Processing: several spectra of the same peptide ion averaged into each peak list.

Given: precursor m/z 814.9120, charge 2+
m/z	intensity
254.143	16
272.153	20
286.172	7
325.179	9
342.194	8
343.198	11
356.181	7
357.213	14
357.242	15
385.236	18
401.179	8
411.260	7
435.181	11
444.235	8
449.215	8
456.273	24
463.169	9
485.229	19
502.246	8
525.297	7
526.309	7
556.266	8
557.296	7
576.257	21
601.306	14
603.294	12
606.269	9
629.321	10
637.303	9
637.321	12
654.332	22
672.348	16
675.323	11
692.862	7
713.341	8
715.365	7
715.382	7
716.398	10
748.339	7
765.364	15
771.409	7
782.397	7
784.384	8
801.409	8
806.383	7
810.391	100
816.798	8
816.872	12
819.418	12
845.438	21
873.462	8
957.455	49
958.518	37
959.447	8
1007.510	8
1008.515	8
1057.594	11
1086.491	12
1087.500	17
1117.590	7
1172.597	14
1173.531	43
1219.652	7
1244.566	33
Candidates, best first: {"VTALASEFPDIELSH": "confident"}
PTMs: none
Intensity explained: 55%
Bonds covered: 10 of 14
Order taken from the database: T2-A3, D10-I11, L13-H15
Peak identities:
- 254.143: b3-H2O
- 272.153: b3
- 286.172: internal TAL
- 343.198: internal ALAS
- 356.181: y3
- 357.213: internal TALA
- 357.242: a4
- 385.236: b4
- 435.181: internal ASEF
- 456.273: b5
- 485.229: y4
- 525.297: b6-H2O
- 654.332: b7-H2O
- 672.348: b7
- 713.341: y6
- 765.364: y14++
- 801.409: b8-H2O
- 806.383: precursor-NH3++
- 810.391: y7
- 819.418: b8
- 957.455: y8
- 1086.491: y9
- 1173.531: y10
- 1244.566: y11

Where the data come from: In terms of species, the sample is from Zea mays. Fragmentation type: CID.